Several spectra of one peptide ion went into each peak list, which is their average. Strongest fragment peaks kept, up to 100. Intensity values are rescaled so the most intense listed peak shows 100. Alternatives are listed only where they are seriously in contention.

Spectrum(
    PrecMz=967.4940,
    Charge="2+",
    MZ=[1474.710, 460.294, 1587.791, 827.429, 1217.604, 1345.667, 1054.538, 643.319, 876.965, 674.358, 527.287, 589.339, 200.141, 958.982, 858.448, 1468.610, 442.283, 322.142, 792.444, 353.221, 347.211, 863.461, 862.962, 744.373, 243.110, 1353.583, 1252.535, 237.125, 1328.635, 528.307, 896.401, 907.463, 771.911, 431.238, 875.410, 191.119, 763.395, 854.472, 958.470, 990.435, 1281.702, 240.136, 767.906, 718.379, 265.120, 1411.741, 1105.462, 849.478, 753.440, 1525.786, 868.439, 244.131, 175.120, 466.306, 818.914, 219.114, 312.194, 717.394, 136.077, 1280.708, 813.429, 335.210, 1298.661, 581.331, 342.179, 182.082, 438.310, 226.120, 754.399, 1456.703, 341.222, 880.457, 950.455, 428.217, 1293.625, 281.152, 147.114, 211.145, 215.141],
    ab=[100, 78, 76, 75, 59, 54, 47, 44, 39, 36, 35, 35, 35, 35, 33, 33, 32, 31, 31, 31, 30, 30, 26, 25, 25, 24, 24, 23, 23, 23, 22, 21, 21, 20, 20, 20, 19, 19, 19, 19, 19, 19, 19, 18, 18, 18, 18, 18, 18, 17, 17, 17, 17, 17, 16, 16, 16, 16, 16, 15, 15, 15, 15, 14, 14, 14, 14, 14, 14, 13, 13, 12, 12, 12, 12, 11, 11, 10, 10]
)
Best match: FAKLEQYFDRINQVY
Certainty: 0.99
Close rivals: n/a
PTMs: none
Source protein: Ribosome hibernation promoting factor (hpf, P0AFX0)
What each peak is: immonium Y at 136.08; y1 at 182.08; a2 at 191.12; internal-AK at 200.14; b2 at 219.11; internal-NQ at 243.11; y2 at 281.15; internal-NQV at 342.18; b3 at 347.21; b4-H2O at 442.28; b4 at 460.29; b5 at 589.34; b6 at 717.39; b12-H2O^2 at 754.40; b12^2 at 763.40; y6 at 792.44; b13-NH3^2 at 818.91; b13^2 at 827.43; y13^2 at 858.45; b14^2 at 876.97; b7 at 880.46; y7 at 907.46; precursor-NH3^2 at 958.98; y8 at 1054.54; y9 at 1217.60; b10 at 1298.66; y10-NH3 at 1328.64; y10 at 1345.67; b11 at 1411.74; y11-H2O at 1456.70; y11 at 1474.71; b12 at 1525.79; y12 at 1587.79

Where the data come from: Sample from Escherichia coli. The spectra were recorded with HCD fragmentation.